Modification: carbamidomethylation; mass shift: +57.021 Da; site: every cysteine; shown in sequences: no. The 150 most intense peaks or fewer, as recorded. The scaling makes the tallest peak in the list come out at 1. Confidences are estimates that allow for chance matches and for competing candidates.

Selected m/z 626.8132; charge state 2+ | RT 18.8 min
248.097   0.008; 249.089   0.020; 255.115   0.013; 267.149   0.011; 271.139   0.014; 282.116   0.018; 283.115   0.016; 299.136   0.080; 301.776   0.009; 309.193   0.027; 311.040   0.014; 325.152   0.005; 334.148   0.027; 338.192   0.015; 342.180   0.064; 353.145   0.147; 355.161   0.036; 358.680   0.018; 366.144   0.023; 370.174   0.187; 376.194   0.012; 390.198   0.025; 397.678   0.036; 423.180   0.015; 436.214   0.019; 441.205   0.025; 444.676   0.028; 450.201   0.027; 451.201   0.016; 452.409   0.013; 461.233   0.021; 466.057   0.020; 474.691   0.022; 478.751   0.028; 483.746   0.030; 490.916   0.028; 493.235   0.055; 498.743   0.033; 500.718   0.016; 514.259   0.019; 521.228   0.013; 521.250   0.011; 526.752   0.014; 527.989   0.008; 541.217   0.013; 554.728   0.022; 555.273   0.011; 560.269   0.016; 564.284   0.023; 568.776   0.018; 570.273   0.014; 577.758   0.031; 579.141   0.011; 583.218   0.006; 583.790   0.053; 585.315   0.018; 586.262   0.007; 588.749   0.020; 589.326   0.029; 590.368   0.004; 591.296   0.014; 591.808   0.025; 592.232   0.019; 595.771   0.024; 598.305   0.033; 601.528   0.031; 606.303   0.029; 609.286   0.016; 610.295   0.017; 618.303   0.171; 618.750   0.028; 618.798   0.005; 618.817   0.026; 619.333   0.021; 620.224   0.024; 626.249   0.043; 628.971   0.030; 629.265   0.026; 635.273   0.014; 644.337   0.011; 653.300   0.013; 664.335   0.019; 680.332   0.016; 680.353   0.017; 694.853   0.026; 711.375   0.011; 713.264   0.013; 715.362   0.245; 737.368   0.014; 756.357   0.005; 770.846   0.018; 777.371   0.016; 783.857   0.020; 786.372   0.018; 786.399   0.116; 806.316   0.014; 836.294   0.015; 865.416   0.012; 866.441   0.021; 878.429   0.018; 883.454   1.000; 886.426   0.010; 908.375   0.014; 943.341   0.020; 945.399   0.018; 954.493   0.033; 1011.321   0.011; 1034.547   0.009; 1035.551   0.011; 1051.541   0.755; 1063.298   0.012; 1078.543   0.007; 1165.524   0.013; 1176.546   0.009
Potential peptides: {"SNPAPAPLDDAGK": "99%"}
Modified residues: none; Molecular formula: C53H85N15O20; Calculated mass: 1251.6095 Da; Bonds covered: 6 of 12; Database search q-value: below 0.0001; Protein: Phage-related protein (BruAb1_1862, Q57B10); Organism: Brucella abortus; Precursor neutral mass: 1251.612 Da
Annotated peaks: y4 at 390.20, y7 at 715.36, y8 at 786.40, y9 at 883.45, y10 at 954.49, y11 at 1051.54, b3 at 299.14, b4 at 370.17, b4-NH3 at 353.15, b5-NH3 at 450.20, a3 at 271.14, a4 at 342.18, int. PAPLDD at 609.29, b5-NH3 iso1 at 451.20

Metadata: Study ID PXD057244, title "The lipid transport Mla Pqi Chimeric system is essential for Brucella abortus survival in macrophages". Source species: Brucella abortus. Digest: trypsin. Mass spectrometer used: timsTOF Pro.